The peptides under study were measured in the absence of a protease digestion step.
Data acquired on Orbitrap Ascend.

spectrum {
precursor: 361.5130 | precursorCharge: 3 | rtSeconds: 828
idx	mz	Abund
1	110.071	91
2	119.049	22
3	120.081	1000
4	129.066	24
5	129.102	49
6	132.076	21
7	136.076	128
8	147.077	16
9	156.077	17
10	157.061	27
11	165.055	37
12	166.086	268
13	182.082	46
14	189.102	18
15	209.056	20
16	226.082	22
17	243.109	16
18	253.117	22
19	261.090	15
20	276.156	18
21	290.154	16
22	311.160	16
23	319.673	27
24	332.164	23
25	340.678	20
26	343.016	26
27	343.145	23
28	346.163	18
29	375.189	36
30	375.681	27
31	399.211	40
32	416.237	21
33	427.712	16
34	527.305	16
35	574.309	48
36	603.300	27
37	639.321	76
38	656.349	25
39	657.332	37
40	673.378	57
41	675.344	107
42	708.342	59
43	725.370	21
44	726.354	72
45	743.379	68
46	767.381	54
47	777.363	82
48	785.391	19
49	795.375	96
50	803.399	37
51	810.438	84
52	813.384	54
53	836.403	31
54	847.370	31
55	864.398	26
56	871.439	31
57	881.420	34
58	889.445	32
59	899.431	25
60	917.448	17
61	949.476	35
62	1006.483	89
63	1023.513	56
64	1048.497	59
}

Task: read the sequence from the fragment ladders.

The neutral mass is 1081.517 Da for the 3+ precursor at m/z 361.5130.

The b-ion series, read from the N-terminus, with a start of 1.007 (one proton):
b2 243.109: +242.102 = tentatively N + Q, order unknown
b3 399.211: +156.102 = R
b4 527.305: +128.094 = K
b5 656.349: +129.044 = E
b6 743.379: +87.030 = S
b8 917.448: +174.069 = a gap consistent with S + S
Difference between MH+ less water and the last b ion: 147.07 = F

Reading, N- to C-terminus: [242.102]RKES[174.069]F (unresolved stretches are given as masses).

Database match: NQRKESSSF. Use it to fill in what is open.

242.102 Da is NQ, whose residues add up to 242.102.
174.069 Da is SS, whose residues add up to 174.064.
Calculated mass 1081.515 Da; observed 1081.517 Da.

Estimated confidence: confident
Peaks accounted for: 120.081 is imm. F | 166.086 is y1 | 639.321 is b5-NH3 | 726.354 is b6-NH3 | 743.379 is b6 | 813.384 is b7-NH3 | 399.211 is b3 | 889.445 is a8 | 319.673 is b5-H2O(2+) | 899.431 is b8-H2O | 656.349 is b5 | 226.082 is b2-NH3 | 253.117 is y2 | 725.370 is b6-H2O | 917.448 is b8 | 243.109 is b2 | 527.305 is b4